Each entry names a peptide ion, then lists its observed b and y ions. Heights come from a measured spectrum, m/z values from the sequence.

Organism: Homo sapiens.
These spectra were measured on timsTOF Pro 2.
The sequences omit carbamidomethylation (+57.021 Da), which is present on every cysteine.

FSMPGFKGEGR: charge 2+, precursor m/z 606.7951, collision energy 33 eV
  520.222(311) b5
  693.368(542) y6
  750.389(1000) y7
  847.442(422) y8
  1065.515(36) y10

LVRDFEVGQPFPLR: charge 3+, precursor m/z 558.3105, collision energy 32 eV
  315.192(777) y5++
  385.256(154) y3
  484.288(660) b4
  522.777(421) b9++
  532.324(401) y4
  595.322(336) y10++
  629.377(919) y5
  631.356(1000) b5
  757.436(235) y6
  760.399(308) b6
  814.457(401) y7
  859.467(470) b7
  916.489(352) b8
  1044.547(162) b9

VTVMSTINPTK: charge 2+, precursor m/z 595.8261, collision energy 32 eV
  459.256(265) y4
  572.340(585) y5
  673.388(625) y6
  760.420(1000) y7
  891.460(425) y8
  990.529(569) y9
  1091.577(199) y10

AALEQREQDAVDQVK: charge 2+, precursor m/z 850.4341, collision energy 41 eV
  246.181(709) y2
  374.240(811) y3
  588.335(1000) y5
  659.372(487) y6
  669.368(406) b6
  798.410(628) b7
  1041.496(439) b9
  1326.628(493) b12
  1553.755(196) b14

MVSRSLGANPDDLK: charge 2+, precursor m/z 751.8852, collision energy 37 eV
  375.224(327) y3
  674.365(1000) b6
  772.384(427) y7
  1013.520(200) b10
  1128.547(460) b11
  1243.574(333) b12
  1272.654(553) y12
  1356.658(127) b13

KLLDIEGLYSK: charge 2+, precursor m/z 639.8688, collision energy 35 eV
  242.186(690) b2
  355.270(766) b3
  397.208(567) y3
  470.297(503) b4
  567.314(737) y5
  583.381(567) b5
  696.356(585) y6
  712.424(620) b6
  769.445(1000) b7
  809.440(620) y7
  882.529(912) b8
  924.467(456) y8
  1037.551(497) y9
  1045.593(544) b9
  1132.625(743) b10
  1150.635(696) y10

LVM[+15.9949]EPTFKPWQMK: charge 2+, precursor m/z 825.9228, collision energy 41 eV
  489.238(1000) b4
  687.338(830) b6
  689.344(628) y5
  817.439(736) y6
  964.507(473) y7
  1162.608(682) y9
  1245.634(93) b10
  1291.650(140) y10

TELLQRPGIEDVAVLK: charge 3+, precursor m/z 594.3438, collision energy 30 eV
  231.098(281) b2
  344.182(748) b3
  359.265(686) y3
  520.803(889) y10++
  529.371(508) y5
  662.883(562) y12++
  719.425(554) y13++
  741.425(360) b6
  773.440(331) y7
  775.967(1000) y14++
  1040.599(810) y10

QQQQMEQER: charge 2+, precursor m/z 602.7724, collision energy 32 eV
  304.162(598) y2
  385.183(1000) b3
  432.220(495) y3
  561.263(523) y4
  692.303(851) y5
  820.362(533) y6
  948.420(271) y7

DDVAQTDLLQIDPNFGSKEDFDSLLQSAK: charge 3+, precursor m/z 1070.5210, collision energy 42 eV
  218.150(556) y2
  231.061(729) b2
  305.182(430) y3
  330.130(830) b3
  401.167(1000) b4
  433.241(355) y4
  529.225(692) b5
  546.325(415) y5
  630.273(629) b6
  659.409(493) y6
  690.854(418) y12++
  734.370(359) y13++
  745.300(911) b7
  746.441(315) y7
  762.881(878) y14++
  836.415(430) y15++
  858.384(937) b8
  861.468(348) y8
  941.963(511) y17++
  971.468(859) b9
  999.476(637) y18++
  1008.536(285) y9
  1056.018(556) y19++
  1099.527(559) b10
  1101.513(519) b20++
  1120.047(533) y20++
  1123.563(363) y10
  1175.048(441) b21++
  1176.589(500) y21++
  1212.611(533) b11
  1232.561(241) b22++
  1233.132(674) y22++
  1252.606(352) y11
  1276.077(574) b23++
  1290.645(652) y23++
  1327.638(463) b12
  1332.619(415) b24++
  1341.169(182) y24++
  1380.701(200) y12
  1389.161(244) b25++
  1405.198(319) y25++
  1440.717(500) y26++
  1453.191(444) b26++
  1538.733(304) b14

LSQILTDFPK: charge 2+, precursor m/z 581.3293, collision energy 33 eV
  201.123(1000) b2
  244.166(591) y2
  329.182(475) b3
  391.234(449) y3
  442.266(565) b4
  506.261(475) y4
  607.309(687) y5
  720.393(702) y6
  771.425(541) b7
  833.477(550) y7
  961.535(182) y8
  1048.567(409) y9

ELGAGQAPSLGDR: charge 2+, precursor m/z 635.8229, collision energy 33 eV
  300.155(331) b3
  347.167(472) y3
  371.193(354) b4
  428.214(555) b5
  460.251(445) y4
  556.273(457) b6
  627.310(315) b7
  644.336(862) y6
  715.373(1000) y7
  811.394(283) b9
  843.432(543) y8
  900.453(732) y9
  971.490(417) y10
  1028.512(484) y11
  1096.527(319) b12

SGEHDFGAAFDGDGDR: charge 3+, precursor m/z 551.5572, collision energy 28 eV
  337.132(227) b6++
  347.167(271) y3
  411.162(324) b4
  436.680(227) b9++
  462.194(235) y4
  462.196(684) y9++
  519.216(661) y5
  526.189(239) b5
  567.728(199) b11++
  634.243(1000) y6
  673.258(206) b6
  730.279(373) b7
  781.311(572) y7
  783.316(259) y15++
  801.316(481) b8
  852.348(212) y8
  872.353(419) b9
  923.385(216) y9

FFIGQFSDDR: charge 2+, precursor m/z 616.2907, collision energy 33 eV
  290.146(447) y2
  295.144(496) b2
  408.228(333) b3
  465.250(426) b4
  492.205(106) y4
  593.308(213) b5
  639.273(635) y5
  767.332(1000) y6
  824.353(766) y7
  937.437(486) y8
  1057.463(245) b9
  1084.506(337) y9